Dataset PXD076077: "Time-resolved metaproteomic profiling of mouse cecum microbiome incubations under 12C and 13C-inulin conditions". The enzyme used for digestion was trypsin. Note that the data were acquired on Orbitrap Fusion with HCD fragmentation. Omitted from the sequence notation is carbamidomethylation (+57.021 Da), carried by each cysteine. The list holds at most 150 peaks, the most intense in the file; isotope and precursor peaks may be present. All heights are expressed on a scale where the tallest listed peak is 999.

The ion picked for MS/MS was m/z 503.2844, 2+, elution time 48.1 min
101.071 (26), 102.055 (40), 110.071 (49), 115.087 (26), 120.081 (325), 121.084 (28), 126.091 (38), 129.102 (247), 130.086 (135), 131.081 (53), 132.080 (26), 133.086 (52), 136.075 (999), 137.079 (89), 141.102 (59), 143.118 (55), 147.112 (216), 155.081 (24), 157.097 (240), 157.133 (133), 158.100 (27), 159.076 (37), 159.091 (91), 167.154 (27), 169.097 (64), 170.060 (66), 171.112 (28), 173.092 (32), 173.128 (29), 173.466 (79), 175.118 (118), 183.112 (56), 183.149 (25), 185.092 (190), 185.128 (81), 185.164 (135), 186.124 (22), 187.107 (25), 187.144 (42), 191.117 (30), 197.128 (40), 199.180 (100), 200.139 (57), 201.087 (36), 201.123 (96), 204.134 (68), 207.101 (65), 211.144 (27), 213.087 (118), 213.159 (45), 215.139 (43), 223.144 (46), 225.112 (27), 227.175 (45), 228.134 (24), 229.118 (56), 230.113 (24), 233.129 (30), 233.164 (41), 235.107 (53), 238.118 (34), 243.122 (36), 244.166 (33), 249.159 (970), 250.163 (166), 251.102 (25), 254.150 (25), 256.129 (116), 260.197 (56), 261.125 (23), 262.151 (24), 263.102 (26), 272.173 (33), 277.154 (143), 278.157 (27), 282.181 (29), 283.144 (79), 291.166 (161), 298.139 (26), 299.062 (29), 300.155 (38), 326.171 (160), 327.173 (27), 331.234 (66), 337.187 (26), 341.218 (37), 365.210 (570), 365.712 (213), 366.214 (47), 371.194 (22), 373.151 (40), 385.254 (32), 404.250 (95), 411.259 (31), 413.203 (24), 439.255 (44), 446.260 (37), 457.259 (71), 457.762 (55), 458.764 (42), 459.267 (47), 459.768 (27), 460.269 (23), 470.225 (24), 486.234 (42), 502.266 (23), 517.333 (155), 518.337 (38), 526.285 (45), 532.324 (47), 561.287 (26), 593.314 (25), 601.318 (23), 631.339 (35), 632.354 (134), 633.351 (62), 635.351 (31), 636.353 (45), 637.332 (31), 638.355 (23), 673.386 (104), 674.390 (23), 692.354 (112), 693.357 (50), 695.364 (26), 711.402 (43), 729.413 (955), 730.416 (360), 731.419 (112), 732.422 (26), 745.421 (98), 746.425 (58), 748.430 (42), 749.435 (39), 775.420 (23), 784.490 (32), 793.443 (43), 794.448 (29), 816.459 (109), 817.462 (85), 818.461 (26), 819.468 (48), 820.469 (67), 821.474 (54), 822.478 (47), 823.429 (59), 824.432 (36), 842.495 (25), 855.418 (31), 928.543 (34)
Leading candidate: YLPDLLSGK
ID confidence: very high, 99%
Also possible: none in contention
Modified residues: none | Molecular formula: C47H76N10O14 | Theoretical neutral mass: 1004.5542 Da | Error: -0.0 ppm | Share of listed intensity explained: 56% | Backbone bonds with an ion: 8 of 8 | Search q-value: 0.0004 | Stretches of unproven order: none
Peak identities:
129.102 y1-H2O+
130.086 y1-NH3+
136.075 imm. Y
137.079 imm. Y isotope
147.112 y1+
173.128 LS-CO internal
183.112 LS-H2O internal
183.149 LP-CO internal
185.092 PD-CO internal
186.124 y2-H2O+
187.107 y2-NH3+
199.180 LL-CO internal
201.123 LS internal
204.134 y2+
211.144 LP internal
213.087 PD internal
227.175 LL internal
229.118 DL internal
249.159 a2+
250.163 a2+ isotope
277.154 b2+
278.157 b2+ isotope
291.166 y3+
326.171 LPD internal
327.173 LPD internal isotope
365.210 y7++
365.712 y7++ isotope
366.214 y7++ 2nd isotope
404.250 y4+
439.255 LPDL internal
517.333 y5+
518.337 y5+ isotope
526.285 PDLLS internal
632.354 y6+
711.402 y7-H2O+
729.413 y7+
730.416 y7+ isotope
731.419 y7+ 2nd isotope
732.422 y7+ 3rd isotope
842.495 y8+